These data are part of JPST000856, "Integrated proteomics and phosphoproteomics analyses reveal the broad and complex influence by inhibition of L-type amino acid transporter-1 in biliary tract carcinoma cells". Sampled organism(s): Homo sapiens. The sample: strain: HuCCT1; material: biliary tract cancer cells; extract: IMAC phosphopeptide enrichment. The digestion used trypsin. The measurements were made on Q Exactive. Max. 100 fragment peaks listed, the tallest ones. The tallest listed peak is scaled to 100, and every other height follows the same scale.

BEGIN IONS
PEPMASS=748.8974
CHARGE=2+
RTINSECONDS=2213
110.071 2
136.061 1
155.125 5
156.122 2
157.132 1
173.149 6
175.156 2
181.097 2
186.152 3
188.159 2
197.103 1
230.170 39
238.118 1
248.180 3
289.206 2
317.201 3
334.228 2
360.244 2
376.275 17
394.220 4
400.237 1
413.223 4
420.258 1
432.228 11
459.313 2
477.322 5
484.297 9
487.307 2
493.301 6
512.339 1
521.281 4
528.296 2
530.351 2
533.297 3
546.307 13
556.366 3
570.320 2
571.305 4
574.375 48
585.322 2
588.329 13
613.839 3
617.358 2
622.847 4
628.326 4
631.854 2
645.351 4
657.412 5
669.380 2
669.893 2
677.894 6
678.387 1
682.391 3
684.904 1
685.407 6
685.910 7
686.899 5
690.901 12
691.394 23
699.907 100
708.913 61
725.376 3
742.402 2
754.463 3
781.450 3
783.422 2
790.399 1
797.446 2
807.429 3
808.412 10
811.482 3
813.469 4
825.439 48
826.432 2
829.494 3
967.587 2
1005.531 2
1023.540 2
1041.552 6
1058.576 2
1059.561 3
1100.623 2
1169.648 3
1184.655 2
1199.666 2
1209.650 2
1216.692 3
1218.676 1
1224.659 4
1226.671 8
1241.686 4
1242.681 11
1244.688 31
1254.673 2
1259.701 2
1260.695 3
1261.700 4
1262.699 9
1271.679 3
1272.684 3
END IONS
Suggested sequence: [TMT6plex]-SDRGPT[Phospho]PTK[TMT6plex] [99%]
Modified residues: a TMT 6/10/11-plex tag on the N-terminus, phosphorylation on T6 and a TMT 6/10/11-plex tag on K9 | Molecular formula: C55[13C]8H108N15[15N]2O22P | Calculated mass: 1495.7802 Da | Intensity explained: 49% | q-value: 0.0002 | Protein: Signal-induced proliferation-associated 1-like protein 1 (SIPA1L1, O43166) | Protein positions: 234-242 | Neutral mass: 1495.780 Da
Fragment ions: 230.170 [intact tag], 289.206 [a1], 317.201 [b1], 376.275 [y1], 413.223 [b6-H3PO4++], 432.228 [b2], 459.313 [y2-H2O], 477.322 [y2], 484.297 [y7-H3PO4++], 556.366 [y3-H2O], 570.320 [b3-H2O], 571.305 [b3-NH3], 574.375 [y3], 588.329 [b3], 617.358 [a4], 628.326 [b4-NH3], 645.351 [b4], 657.412 [y4-H3PO4], 699.907 [precursor-H3PO4++], 725.376 [b5-NH3], 742.402 [b5], 754.463 [y5-H3PO4], 811.482 [y6-H3PO4], 825.439 [b6-H3PO4], 967.587 [y7-H3PO4], 1023.540 [b8-H3PO4]